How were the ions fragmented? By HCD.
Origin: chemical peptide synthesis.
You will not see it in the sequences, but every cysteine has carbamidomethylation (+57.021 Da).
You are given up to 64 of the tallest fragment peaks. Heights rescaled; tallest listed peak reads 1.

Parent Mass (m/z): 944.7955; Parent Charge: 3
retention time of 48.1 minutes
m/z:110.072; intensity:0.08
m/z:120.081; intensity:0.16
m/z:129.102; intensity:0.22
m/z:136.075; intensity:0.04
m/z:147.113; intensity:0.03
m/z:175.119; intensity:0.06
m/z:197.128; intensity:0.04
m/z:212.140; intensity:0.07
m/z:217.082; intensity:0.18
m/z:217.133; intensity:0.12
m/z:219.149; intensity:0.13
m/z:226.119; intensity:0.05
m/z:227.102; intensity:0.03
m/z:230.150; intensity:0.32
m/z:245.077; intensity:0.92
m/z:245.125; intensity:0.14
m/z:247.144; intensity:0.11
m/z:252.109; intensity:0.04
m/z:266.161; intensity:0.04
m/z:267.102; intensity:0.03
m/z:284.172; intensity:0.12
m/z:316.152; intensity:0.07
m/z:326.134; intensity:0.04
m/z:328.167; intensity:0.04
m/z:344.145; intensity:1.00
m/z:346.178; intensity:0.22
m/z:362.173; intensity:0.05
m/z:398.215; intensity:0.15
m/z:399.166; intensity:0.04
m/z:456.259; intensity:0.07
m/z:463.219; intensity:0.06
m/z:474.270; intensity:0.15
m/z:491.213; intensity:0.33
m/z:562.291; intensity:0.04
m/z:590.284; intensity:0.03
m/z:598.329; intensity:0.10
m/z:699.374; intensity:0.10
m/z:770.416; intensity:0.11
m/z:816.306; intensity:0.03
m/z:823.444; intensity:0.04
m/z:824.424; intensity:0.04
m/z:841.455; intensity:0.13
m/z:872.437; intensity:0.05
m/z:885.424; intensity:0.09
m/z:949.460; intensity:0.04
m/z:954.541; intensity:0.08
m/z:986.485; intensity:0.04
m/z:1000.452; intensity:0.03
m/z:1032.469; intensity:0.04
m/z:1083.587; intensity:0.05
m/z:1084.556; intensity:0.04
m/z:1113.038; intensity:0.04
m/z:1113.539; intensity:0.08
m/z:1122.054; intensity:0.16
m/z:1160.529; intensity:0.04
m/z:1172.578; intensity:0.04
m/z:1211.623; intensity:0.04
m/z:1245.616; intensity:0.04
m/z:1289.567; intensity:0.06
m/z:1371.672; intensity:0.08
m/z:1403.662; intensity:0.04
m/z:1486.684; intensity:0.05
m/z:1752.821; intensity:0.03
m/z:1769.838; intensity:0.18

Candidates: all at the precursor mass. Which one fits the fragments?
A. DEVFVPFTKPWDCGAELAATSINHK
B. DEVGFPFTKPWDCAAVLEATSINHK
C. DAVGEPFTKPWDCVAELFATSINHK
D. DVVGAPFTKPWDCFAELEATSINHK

A, peptide DEVFVPFTKPWDCGAELAATSINHK. b and y ions matched: 20 for A, 8 for B, 7 for C and 6 for D.

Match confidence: firm
Identified fragments:
- y1, 147.113
- y2, 284.172
- y3, 398.215
- y5, 598.329
- y6, 699.374
- y7, 770.416
- y8, 841.455
- y9, 954.541
- y10, 1083.587
- y12, 1211.623
- y13, 1371.672
- y14, 1486.684
- y16, 1769.838
- y16(2+), 885.424
- y17(2+), 949.460
- y20(2+), 1122.054
- b2, 245.077
- b3, 344.145
- b4, 491.213
- b5, 590.284
- y1-H2O, 129.102
- y2-H2O, 266.161
- y8-H2O, 823.444
- y8-NH3, 824.424
- y16-NH3, 1752.821
- y20-H2O(2+), 1113.038
- y20-NH3(2+), 1113.539
- b3-H2O, 326.134
- a2, 217.082
- a3, 316.152
- a4, 463.219
- a5, 562.291
- internal VP, 197.128
- internal TK-H2O, 212.140
- internal VF-CO, 219.149
- internal TK, 230.150
- internal VF, 247.144
- internal NH, 252.109
- internal PFT-H2O, 328.167
- internal PFT, 346.178
- internal PWD, 399.166
- internal PFTK, 474.270
- H immonium, 110.072
- F immonium, 120.081